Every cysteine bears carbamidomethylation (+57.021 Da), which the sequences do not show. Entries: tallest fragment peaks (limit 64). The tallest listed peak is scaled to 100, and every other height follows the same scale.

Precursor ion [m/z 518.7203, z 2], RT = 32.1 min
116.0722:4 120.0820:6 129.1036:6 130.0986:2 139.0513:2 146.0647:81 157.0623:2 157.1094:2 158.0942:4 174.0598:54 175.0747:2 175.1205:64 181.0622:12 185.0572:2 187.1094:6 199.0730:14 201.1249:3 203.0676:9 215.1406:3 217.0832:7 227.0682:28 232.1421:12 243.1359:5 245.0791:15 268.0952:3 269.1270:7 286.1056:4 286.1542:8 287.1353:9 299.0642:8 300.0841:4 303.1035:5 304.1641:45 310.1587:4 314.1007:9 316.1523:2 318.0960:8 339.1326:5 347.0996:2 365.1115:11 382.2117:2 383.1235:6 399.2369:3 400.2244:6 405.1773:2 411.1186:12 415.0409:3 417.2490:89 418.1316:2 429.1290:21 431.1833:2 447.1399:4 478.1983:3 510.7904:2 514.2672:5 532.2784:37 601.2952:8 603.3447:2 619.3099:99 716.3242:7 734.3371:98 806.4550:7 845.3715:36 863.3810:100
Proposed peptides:
- [Acetyl]-MEDSDLER	0.99
Modifications: acetylation on the N-terminus; Calculated mass: 1035.4179 Da; Mass error: +7.9 ppm; Cleavages seen: 7 of 7; Source protein: Phytanoyl-CoA hydroxylase-interacting protein (PHYHIP, Q92561); Location: 26-33; Organism: Homo sapiens; Observed mass: 1035.426 Da; Order not shown by the fragments: none
Ions assigned: {"146.0647": "a1", "157.1094": "y1-H2O", "158.0942": "y1-NH3", "174.0598": "b1", "175.0747": "int. DS-CO", "175.1205": "y1", "185.0572": "int. DS-H2O", "203.0676": "int. DS", "215.1406": "int. LE-CO", "217.0832": "int. ED-CO", "227.0682": "int. ED-H2O", "243.1359": "int. LE", "245.0791": "int. ED", "286.1542": "y2-H2O", "287.1353": "y2-NH3", "300.0841": "int. DSD-H2O", "303.1035": "b2", "304.1641": "y2", "310.1587": "y5^2+", "316.1523": "int. SDL", "318.0960": "int. DSD", "399.2369": "y3-H2O", "400.2244": "y3-NH3", "417.2490": "y3", "418.1316": "b3", "431.1833": "int. DSDL", "447.1399": "int. EDSD", "514.2672": "y4-H2O", "532.2784": "y4", "601.2952": "y5-H2O", "619.3099": "y5", "716.3242": "y6-H2O", "734.3371": "y6", "845.3715": "y7-H2O", "863.3810": "y7"}

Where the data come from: Sample organism: Homo sapiens. The spectra were recorded with HCD fragmentation.